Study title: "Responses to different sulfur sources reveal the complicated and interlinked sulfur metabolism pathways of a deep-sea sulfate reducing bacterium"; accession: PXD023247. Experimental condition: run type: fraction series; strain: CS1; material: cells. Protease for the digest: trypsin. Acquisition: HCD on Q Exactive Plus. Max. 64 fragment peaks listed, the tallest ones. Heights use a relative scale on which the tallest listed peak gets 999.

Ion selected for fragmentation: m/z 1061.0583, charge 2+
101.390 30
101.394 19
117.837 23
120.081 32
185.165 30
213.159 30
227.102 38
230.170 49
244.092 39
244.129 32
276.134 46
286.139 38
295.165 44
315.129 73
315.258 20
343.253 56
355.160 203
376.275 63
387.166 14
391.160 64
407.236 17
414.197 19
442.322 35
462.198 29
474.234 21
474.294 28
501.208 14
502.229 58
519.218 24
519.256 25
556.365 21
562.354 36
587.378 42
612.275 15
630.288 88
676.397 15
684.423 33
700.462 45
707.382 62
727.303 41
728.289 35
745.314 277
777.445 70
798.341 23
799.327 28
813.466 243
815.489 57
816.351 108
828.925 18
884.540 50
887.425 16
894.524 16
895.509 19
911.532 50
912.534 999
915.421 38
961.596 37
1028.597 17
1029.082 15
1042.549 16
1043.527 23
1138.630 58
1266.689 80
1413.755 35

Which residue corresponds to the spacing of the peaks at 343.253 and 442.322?
Difference 99.069, in line with valine (V) (residue mass 99.068).

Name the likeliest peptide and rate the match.
[+229.1629]-IVNQEVPEQFQDAVIY
Chance of being right: 99%

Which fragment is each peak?
295.165: y2
343.253: b1
442.322: b2
556.365: b3
684.423: b4
813.466: b5
912.534: b6
1138.630: b8
1266.689: b9
1413.755: b10
894.524: b6-H2O
895.509: b6-NH3
315.258: a1
884.540: a6
185.165: internal-VI-CO
213.159: internal-VI
227.102: internal-PE
244.092: internal-QD
276.134: internal-QF
286.139: internal-DAV
315.129: internal-QDA
355.160: internal-PEQ
391.160: internal-FQD
414.197: internal-QDAV
462.198: internal-FQDA
502.229: internal-PEQF
519.218: internal-QFQD
630.288: internal-PEQFQ
745.314: internal-PEQFQD
120.081: immonium F
230.170: tag ion

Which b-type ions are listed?
b1, b2, b3, b4, b5, b6, b8, b9 and b10.

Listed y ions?
y2.